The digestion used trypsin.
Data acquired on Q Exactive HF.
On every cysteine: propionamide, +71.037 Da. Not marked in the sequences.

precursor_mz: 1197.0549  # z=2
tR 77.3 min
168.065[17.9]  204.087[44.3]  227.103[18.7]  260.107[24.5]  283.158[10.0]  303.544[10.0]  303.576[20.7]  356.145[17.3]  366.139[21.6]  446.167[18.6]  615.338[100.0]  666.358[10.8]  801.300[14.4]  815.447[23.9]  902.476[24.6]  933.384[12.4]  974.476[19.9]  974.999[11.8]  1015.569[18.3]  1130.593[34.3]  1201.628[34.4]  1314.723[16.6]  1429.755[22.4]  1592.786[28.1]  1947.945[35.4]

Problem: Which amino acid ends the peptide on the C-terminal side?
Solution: Lysine, i.e. K.

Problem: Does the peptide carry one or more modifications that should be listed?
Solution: None to report.

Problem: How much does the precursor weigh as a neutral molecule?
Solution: Taking the proton mass 1.00728 off the m/z and then multiplying by 2 gives 2392.095 Da.

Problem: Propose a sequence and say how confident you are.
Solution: GMAADPEEYDLADLSSLPEIEK (confidence 0.99)

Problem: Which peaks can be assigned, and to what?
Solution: y(5) 615.338, y(17) 1947.945, y(11) 1201.628, y(10) 1130.593, y(14) 1592.786, y(8) 902.476, b(3) 260.107, y(7) 815.447, y(13) 1429.755, y(17)(2+) 974.476, int. PE 227.103, b(5) 446.167, y(9) 1015.569, int. PEE 356.145, y(12) 1314.723, b(8) 801.300

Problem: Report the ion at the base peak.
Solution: The peak at m/z 615.338 is y(5): the last 5 residues (PEIEK), charge 1+.

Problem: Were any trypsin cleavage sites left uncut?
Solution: Missed sites: 0.

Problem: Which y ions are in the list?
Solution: y5, y7, y8, y9, y10, y11, y12, y13, y14 and y17.

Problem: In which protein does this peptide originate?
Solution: NADPH--cytochrome P450 reductase (POR, Q3SYT8), residues 109 to 130.